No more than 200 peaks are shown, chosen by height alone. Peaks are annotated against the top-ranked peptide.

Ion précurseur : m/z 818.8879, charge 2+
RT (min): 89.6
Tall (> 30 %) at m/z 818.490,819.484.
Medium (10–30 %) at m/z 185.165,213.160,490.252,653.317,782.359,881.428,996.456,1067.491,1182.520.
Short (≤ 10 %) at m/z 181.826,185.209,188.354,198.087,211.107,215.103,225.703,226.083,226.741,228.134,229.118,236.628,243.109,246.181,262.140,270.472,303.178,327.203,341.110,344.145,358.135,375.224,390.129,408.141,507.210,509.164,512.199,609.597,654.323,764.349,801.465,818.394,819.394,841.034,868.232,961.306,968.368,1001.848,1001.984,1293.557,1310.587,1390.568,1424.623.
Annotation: 262.140 (y2), 375.224 (y3), 490.252 (y4), 653.317 (y5), 782.359 (y6), 881.428 (y7), 996.456 (y8), 1067.491 (y9), 1182.520 (y10), 1310.587 (y11), 1424.623 (y12), 213.160 (b2), 327.203 (b3), 764.349 (y6-H2O), 1293.557 (y11-NH3), 185.165 (a2), 211.107 (int(VE-H2O)), 215.103 (int(DV)), 228.134 (int(LN)), 229.118 (int(VE)), 243.109 (int(NQ)), 344.145 (int(DVE)), 358.135 (int(NQD)), 390.129 (int(EYD-H2O)), 408.141 (int(EYD)), 507.210 (int(DVEY)), 654.323 (y5 M+1)
Top hit: VLNQDADVEYDLDK
Certainty: 0.99
Formula: C70H109N17O28; Theoretical neutral mass: 1635.7628 Da; Intensity explained: 49%; Protein match: Cold shock-like protein CspG (cpsG, Q8KES2); Protein positions: 42-55; Species: Chlorobaculum tepidum; Neutral mass: 1635.761 Da; Residues whose order the peaks leave open: V1-L2, D13-K14

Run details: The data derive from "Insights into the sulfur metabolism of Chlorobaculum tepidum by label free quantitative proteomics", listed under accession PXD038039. The sample analysed here came from Chlorobaculum tepidum TLS. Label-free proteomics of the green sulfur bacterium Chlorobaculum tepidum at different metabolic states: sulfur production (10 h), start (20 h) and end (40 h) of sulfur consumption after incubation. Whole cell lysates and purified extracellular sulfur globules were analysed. The digestion used trypsin. Fragmentation method: HCD.